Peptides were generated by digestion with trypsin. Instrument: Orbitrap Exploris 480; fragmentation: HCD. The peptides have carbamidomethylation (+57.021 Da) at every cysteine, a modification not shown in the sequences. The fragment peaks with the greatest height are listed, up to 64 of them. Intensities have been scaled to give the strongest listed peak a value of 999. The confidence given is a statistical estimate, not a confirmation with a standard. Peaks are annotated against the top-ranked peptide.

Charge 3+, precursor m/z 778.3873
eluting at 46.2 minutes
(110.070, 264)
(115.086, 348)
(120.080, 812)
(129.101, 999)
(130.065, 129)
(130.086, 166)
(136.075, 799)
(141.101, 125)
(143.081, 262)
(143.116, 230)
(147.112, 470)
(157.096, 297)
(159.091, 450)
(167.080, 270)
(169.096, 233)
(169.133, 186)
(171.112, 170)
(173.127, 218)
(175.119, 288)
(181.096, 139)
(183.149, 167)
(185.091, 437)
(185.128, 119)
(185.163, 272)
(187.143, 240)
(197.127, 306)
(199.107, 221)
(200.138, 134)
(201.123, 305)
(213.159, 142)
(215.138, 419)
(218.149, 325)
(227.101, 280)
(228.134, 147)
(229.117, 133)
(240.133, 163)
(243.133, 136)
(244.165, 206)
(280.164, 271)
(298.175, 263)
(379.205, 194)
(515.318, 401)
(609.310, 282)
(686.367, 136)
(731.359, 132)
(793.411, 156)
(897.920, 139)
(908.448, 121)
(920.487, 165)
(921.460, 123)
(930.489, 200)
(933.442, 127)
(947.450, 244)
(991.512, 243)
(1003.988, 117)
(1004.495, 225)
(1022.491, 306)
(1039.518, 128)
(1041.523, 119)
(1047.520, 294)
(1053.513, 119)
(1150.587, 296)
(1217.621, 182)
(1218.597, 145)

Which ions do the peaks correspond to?
147.112 (y1 +K), 218.149 (y2 +A), 515.318 (y5 +PTV), 908.448 (y8 +DFM), 1022.491 (y9 +N), 1150.587 (y10 +K), 897.920 (y15++), 947.450 (y16++ +V), 1003.988 (y17++ +L), 1047.520 (y18++ +S), 143.081 (b2 +AA), 240.133 (b3 +P), 129.101 (y1-H2O), 130.086 (y1-NH3), 200.138 (y2-H2O), 201.123 (y2-NH3), 115.086 (a2), 280.164 (PSL-H2O internal), 298.175 (PSL internal), 120.080 (imm F), 159.091 (imm W), 1004.495 (y17++ M+1)

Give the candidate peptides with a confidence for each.
AAPSLVDDEWVKNDFMPTVAK
P(correct): 99%